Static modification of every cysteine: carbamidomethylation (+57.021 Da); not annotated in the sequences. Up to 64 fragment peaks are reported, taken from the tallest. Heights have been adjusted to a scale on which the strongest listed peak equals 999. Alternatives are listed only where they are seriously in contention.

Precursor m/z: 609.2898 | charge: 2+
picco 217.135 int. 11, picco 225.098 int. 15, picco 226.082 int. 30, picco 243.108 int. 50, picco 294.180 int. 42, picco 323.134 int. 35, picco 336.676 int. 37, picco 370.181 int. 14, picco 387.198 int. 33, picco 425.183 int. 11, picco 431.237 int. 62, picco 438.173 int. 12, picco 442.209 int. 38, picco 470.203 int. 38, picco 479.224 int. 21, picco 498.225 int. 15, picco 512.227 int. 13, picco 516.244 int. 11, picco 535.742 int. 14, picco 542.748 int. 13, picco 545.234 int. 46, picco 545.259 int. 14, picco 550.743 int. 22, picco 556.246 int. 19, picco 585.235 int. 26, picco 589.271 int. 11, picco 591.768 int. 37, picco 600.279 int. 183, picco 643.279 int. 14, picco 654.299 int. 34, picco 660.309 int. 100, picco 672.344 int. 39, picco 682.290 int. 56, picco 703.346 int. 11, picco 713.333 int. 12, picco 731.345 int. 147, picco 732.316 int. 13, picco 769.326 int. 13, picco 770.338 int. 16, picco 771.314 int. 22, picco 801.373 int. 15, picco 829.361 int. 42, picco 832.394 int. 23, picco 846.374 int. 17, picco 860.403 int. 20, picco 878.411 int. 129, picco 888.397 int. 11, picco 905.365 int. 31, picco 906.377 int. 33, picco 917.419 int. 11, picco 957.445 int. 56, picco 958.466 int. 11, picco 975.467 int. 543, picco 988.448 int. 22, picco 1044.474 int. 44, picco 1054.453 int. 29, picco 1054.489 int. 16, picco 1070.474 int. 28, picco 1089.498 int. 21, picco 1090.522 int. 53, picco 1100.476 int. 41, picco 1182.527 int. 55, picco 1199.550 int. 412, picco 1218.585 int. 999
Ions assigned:
294.180  y2
431.237  y3
660.309  y5
731.345  y6
878.411  y7
975.467  y8
1089.498  y9
545.259  y9²⁺
243.108  b2
643.279  y5-NH3
713.333  y6-H2O
860.403  y7-H2O
957.445  y8-H2O
479.224  y8-H2O²⁺
225.098  b2-H2O
226.082  b2-NH3
323.134  b3-NH3
470.203  b4-NH3
654.299  b6-H2O
769.326  b7-H2O
906.377  b8-H2O
600.279  precursor-H2O²⁺
438.173  int. ANDH
545.234  int. PFAND
682.290  int. PFANDH
ID: QNPFANDHFK, probability 99%
Mass error: +2.1 ppm | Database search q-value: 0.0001 | Order not fixed by the main ion series: N6-D7, F9-K10

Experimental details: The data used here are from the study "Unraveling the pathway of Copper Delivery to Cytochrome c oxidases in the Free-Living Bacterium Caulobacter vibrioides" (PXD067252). Sample origin: Caulobacter vibrioides NA1000. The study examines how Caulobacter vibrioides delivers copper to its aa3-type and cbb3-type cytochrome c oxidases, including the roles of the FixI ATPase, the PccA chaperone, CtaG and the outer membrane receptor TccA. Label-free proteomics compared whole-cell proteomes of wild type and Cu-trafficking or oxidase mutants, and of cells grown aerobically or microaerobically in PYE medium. The protease used was trypsin. Mass spectrometer: timsTOF Pro.